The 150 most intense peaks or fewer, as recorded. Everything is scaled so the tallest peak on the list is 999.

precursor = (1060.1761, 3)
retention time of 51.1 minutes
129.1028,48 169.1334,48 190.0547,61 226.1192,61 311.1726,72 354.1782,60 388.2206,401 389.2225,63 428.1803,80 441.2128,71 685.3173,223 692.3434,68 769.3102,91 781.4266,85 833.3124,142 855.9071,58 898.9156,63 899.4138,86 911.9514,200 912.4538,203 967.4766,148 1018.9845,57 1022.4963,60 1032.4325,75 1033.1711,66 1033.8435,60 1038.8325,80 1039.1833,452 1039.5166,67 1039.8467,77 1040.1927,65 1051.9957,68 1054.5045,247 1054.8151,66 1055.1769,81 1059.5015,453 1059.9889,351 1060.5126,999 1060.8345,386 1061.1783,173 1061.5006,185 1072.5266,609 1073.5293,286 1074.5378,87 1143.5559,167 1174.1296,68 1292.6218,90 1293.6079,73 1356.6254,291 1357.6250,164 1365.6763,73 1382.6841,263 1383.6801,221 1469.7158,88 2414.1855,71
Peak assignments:
* 129.10 = y1-H2O
* 190.05 = b1
* 226.12 = int. QP
* 311.17 = int. PAAA
* 354.18 = int. QPQ
* 388.22 = y4
* 389.22 = y4 M+1
* 428.18 = int. PGGTD
* 441.21 = int. PQQS
* 769.31 = b7-CH4SO
* 833.31 = b7
* 898.92 = b16 2+
* 899.41 = b16 2+ M+1
* 911.95 = y19 2+
* 912.45 = y19 2+ M+1
* 967.48 = y20-NH3 2+
* 1032.43 = b9
* 1054.50 = precursor-NH3 3+
* 1072.53 = y11
* 1073.53 = y11 M+1
* 1074.54 = y11 M+2
* 1143.56 = y12
* 1292.62 = b12-CH4SO
* 1356.63 = b12
* 1357.63 = b12 M+1
* 1365.68 = y15-NH3
* 1382.68 = y15
* 1383.68 = y15 M+1
* 1469.72 = y16
Best hit: (+42.01)-M(+15.99)EEGGRDKAPVQPQQSPAAAPGGTDEKPSGK
Assignment confidence: 90%
Mods: acetylation on the N-terminus and oxidation on M1
Share of listed intensity explained: 50%
Cleavages seen: 9 of 30
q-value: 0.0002
Source protein: 26S proteasome non-ATPase regulatory subunit 2 (PSMD2, Q13200)
Species: Homo sapiens
Observed mass: 3177.506 Da
Stretches of unproven order: E2-D7, K8-A9, P10-Q12, P13-Q15, P17-A19, P21-K27, P28-K31

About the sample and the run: Species of origin: Homo sapiens. The study screens for proteins that interact with the proteasome in human HCT116 cells. Cells with an endogenous PSMD6-EGFP-3xFLAG knock-in and untagged wild-type cells were formaldehyde cross-linked, and proteasome complexes were affinity-purified with anti-FLAG beads for LC-MS/MS, with wild type as the background control. Experimental condition: strain: HCT116; material: cells; genotype: PSMD6-EGFP-3xFLAG knock-in (homozygous); treatment: formaldehyde cross-linking 0.2%; extract: anti-FLAG pull-down, FLAG peptide elution. Proteolysis: trypsin. Measured on Q Exactive (HCD).